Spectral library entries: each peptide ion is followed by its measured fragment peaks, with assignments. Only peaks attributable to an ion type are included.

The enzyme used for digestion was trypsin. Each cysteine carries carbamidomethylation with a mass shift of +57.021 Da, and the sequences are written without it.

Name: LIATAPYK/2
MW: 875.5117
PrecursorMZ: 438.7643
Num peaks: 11
136.08 99 imm. Y
147.12 177 y1
227.18 115 b2
310.18 291 y2
389.22 121 y3-H2O
407.23 999 y3
478.26 254 y4
579.30 84 y5
632.35 53 y6-H2O
650.34 500 y6
745.41 15 y7-H2O
Conf.: confident